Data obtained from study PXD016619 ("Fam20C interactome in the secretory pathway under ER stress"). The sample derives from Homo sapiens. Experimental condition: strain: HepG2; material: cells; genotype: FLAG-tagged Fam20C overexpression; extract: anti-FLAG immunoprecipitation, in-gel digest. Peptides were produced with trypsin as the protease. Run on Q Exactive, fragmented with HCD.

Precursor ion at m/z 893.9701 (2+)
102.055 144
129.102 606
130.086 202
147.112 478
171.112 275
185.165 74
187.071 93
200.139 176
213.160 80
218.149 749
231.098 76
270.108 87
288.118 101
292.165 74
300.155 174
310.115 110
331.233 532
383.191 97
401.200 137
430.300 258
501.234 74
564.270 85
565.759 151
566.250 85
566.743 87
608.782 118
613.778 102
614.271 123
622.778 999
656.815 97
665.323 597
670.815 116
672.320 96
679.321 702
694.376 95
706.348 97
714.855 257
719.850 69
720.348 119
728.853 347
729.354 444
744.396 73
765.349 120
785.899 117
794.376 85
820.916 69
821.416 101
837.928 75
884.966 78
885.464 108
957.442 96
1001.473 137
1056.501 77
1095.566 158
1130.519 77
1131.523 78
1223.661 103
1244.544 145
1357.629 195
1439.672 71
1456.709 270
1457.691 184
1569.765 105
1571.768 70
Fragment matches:
147.11  y(1) +K
218.15  y(2) +A
331.23  y(3) +I
430.30  y(4) +V
1095.57  y(9)
1223.66  y(10) +K
744.40  y(12)++ +TY
171.11  b(2) +LG
300.16  b(3) +E
401.20  b(4) +T
564.27  b(5) +Y
1001.47  b(8) +KDH[Carbamidomethyl]
501.23  b(8)++
1130.52  b(9) +E
565.76  b(9)++
1244.54  b(10) +N
622.78  b(10)++
1357.63  b(11) +I
679.32  b(11)++
1456.71  b(12) +V
728.85  b(12)++
1569.77  b(13) +I
820.92  b(14)++ +A
129.10  y(1)-H2O
130.09  y(1)-NH3
200.14  y(2)-H2O
383.19  b(4)-H2O
613.78  b(10)-H2O++
614.27  b(10)-NH3++
670.82  b(11)-NH3++
1439.67  b(12)-NH3
719.85  b(12)-H2O++
720.35  b(12)-NH3++
884.97  parent-H2O++
885.46  parent-NH3++
185.17  int IV-CO
187.07  int GE
213.16  int IV
231.10  int ET
270.11  int GET-H2O
288.12  int GET
292.17  int YK
310.12  int DH[Carbamidomethyl]
102.06  immonium E
729.35  b(12)++ isotope
821.42  b(14)++ isotope
1131.52  b(9) isotope
Proposed peptides:
1. LGETYKDH[Carbamidomethyl]ENIVIAK [50%]
2. LGETYKD[Carbamidomethyl]HENIVIAK [25%]